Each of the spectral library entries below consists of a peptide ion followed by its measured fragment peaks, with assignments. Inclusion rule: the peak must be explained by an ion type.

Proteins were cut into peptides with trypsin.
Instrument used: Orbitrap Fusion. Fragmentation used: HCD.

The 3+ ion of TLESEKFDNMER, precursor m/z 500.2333
1. 175.119;12 (y1)
2. 187.144;100 (a2)
3. 189.087;5 (ES-CO internal)
4. 197.128;1 (b2-H2O)
5. 199.071;5 (ES-H2O internal)
6. 215.139;14 (b2)
7. 217.082;3 (ES internal)
8. 240.135;11 (EK-H2O internal)
9. 243.134;3 (LE internal)
10. 258.145;2 (EK internal)
11. 287.136;1 (y2-NH3)
12. 304.162;5 (y2)
13. 345.178;1 (SEK internal)
14. 377.146;2 (FDN internal)
15. 418.176;1 (y3-NH3)
16. 435.202;5 (y3)
17. 461.710;2 (y7-NH3++)
18. 470.222;13 (y7++)
19. 525.738;4 (y8-H2O++)
20. 532.219;3 (y4-NH3)
21. 534.743;2 (y8++)
22. 549.246;22 (y4)
23. 569.750;2 (y9-NH3++)
24. 578.259;12 (y9++)
25. 633.774;15 (y10-H2O++)
26. 634.277;16 (y10-H2O++ 13C)
27. 642.780;14 (y10++)
28. 647.248;1 (y5-NH3)
29. 664.272;29 (y5)
30. 690.813;1 (y11-NH3++)
31. 699.323;2 (y11++)
32. 793.326;1 (y6-H2O)
33. 794.316;3 (y6-NH3)
34. 811.340;59 (y6)
35. 922.412;1 (y7-NH3)
36. 939.436;15 (y7)
37. 1068.480;5 (y8)
38. 1155.510;2 (y9)
Certainty: very high

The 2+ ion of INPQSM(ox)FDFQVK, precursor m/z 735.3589
1. 129.102;34 (y1-H2O)
2. 130.086;18 (y1-NH3)
3. 147.113;30 (y1)
4. 211.108;17 (b2-NH3)
5. 228.135;43 (b2)
6. 246.181;35 (y2)
7. 313.153;17 (PQS internal)
8. 356.232;14 (y3-H2O)
9. 374.240;17 (y3)
10. 521.309;53 (y4)
11. 589.798;27 (y10-CH4SO++)
12. 612.789;22 (y10-H2O++)
13. 621.796;100 (y10++)
14. 636.334;27 (y5)
15. 722.282;27 (PQSM(ox)FD internal)
16. 783.409;25 (y6)
17. 953.476;71 (y8-CH4SO)
18. 1017.475;87 (y8)
19. 1145.539;14 (y9)
20. 1178.588;29 (y10-CH4SO)
21. 1242.583;23 (y10)
Certainty: very high